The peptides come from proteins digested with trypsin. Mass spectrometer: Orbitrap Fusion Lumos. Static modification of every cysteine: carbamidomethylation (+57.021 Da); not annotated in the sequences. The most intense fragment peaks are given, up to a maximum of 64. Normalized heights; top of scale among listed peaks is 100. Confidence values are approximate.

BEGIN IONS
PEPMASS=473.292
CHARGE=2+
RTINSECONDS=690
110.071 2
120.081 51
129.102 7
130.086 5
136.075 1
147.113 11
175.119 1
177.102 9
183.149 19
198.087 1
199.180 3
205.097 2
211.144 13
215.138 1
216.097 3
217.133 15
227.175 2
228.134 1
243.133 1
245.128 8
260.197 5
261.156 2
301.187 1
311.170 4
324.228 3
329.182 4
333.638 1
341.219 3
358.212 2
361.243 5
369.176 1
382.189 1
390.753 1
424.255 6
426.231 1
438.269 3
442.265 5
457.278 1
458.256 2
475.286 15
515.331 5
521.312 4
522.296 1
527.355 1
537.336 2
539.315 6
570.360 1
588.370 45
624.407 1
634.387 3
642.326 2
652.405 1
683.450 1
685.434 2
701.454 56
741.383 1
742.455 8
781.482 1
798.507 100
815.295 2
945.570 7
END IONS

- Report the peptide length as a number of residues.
  8 amino acid residues.

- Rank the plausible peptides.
  FPLINTLK (prob. 99%)

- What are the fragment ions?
  m/z 120.081: Imm-F
m/z 129.102: y1-H2O
m/z 130.086: y1-NH3
m/z 147.113: y1
m/z 183.149: int. PL-CO
m/z 198.087: int. NT-H2O
m/z 199.180: int. LI-CO
m/z 211.144: int. PL
m/z 215.138: int. TL
m/z 216.097: int. NT
m/z 217.133: a2
m/z 227.175: int. LI
m/z 228.134: int. IN
m/z 245.128: b2
m/z 260.197: y2
m/z 311.170: int. INT-H2O
m/z 324.228: int. PLI
m/z 329.182: int. INT
m/z 341.219: int. LIN
m/z 358.212: b3
m/z 361.243: y3
m/z 390.753: y7-H2O^2
m/z 438.269: int. PLIN
m/z 442.265: int. LINT
m/z 457.278: y4-H2O
m/z 458.256: y4-NH3
m/z 475.286: y4
m/z 539.315: int. PLINT
m/z 570.360: y5-H2O
m/z 588.370: y5
m/z 652.405: int. PLINTL
m/z 683.450: y6-H2O
m/z 701.454: y6
m/z 781.482: y7-NH3
m/z 798.507: y7
m/z 945.570: prec